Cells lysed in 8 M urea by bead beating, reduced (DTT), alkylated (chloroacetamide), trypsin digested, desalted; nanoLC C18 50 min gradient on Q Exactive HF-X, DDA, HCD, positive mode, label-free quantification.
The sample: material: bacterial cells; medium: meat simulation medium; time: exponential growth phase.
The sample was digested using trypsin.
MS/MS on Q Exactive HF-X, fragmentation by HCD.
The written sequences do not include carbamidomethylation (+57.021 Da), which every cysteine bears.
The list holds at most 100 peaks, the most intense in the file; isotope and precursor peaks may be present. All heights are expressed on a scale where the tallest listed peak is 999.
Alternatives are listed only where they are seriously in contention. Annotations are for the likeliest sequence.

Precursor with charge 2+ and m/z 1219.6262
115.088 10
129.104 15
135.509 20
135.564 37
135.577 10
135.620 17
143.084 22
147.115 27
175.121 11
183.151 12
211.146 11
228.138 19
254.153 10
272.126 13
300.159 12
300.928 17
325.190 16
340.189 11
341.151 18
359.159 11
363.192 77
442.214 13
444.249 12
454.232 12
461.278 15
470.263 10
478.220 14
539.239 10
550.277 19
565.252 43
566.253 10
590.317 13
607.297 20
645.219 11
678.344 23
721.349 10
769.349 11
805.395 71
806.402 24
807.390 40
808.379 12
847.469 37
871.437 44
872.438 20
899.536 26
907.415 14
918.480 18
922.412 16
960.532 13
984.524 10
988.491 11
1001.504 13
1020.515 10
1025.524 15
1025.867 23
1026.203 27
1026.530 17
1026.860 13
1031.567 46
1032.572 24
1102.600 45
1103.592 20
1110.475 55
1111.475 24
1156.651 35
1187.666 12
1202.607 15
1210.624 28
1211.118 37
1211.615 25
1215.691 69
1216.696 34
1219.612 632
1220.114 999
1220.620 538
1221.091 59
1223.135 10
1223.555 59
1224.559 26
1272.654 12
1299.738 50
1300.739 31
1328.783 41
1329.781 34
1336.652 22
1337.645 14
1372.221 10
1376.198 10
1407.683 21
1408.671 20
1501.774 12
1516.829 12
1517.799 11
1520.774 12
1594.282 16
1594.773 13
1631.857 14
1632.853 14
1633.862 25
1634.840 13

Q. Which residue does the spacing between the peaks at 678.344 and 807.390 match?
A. Observed difference: 129.046. Matching residue: glutamate (E). Residue mass: 129.043.

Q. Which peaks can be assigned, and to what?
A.
129.104,y1-H2O
147.115,y1
363.192,y3
470.263,int(LQDI)
478.220,y4
565.252,y5
566.253,y5+i
678.344,y6
805.395,b6
806.402,b6+i
807.390,y7
918.480,b7
922.412,y8
1031.567,b8
1032.572,b8+i
1102.600,b9
1110.475,y10
1111.475,y10+i
1210.624,precursor-H2O²⁺
1211.118,precursor-H2O²⁺+i
1211.615,precursor-H2O²⁺+2i
1215.691,b10
1216.696,b10+i
1223.555,y11
1224.559,y11+i
1328.783,b11
1329.781,b11+i
1336.652,y12
1337.645,y12+i
1407.683,y13
1516.829,b13
1520.774,y14
1631.857,b14
1632.853,b14+i
1633.862,y15

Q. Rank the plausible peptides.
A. YRELQDIIAILGMDELSDSEK (confidence 99%)

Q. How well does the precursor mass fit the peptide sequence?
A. Expected m/z 1219.6096; deviation +13.6 ppm.

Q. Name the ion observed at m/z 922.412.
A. The ion y8 gives the peak at m/z 922.412; it corresponds to the last 8 residues (DELSDSEK), charge 1+.